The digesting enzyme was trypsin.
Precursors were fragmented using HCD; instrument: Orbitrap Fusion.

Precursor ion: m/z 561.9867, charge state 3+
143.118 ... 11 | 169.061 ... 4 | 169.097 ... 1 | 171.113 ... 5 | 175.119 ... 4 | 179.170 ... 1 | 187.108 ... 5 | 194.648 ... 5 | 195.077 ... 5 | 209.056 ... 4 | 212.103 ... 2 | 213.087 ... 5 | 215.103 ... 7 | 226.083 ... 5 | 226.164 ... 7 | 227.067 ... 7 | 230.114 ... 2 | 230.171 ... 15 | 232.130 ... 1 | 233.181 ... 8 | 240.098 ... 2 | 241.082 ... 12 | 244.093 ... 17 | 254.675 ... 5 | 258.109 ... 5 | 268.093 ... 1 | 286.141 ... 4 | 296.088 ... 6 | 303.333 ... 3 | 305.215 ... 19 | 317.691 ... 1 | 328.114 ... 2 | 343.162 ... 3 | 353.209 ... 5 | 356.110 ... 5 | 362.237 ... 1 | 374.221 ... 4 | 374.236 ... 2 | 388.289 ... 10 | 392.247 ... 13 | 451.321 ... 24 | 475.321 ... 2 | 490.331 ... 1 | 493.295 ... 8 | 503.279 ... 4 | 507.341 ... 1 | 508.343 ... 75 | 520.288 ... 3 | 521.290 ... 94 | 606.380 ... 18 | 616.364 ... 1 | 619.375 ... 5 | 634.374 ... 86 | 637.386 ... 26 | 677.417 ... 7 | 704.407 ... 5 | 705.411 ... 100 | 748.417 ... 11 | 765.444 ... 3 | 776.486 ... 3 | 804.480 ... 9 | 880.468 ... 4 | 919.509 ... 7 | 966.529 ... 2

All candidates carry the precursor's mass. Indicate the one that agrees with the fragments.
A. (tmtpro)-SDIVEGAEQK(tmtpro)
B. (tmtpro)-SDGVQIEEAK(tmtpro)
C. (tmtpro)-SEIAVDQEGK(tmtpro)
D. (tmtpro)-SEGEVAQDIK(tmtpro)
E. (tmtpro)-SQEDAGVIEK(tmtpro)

Option C: (tmtpro)-SEIAVDQEGK(tmtpro). b and y ions matched to peaks: 3 for A, 3 for B, 13 for C, 4 for D and 3 for E.

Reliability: 99%
Interpreted peaks:
internal-AV-28	143.118
internal-AV	171.113
internal-VD-28	187.108
internal-VD	215.103
y1^2+	226.164
internal-QE-28	230.114
internal-QE-18	240.098
internal-DQ	244.093
y2^2+	254.675
internal-QE	258.109
internal-AVD	286.141
intact tag	305.215
internal-VDQ	343.162
y4-18^2+	374.221
b1	392.247
y1	451.321
y2-18	490.331
a2	493.295
b2-18	503.279
y2	508.343
b2	521.290
a3	606.380
b3-18	616.364
y3-18	619.375
b3	634.374
y3	637.386
a4	677.417
b4	705.411
y4-17	748.417
y4	765.444
a5	776.486
b5	804.480
y5	880.468
b6	919.509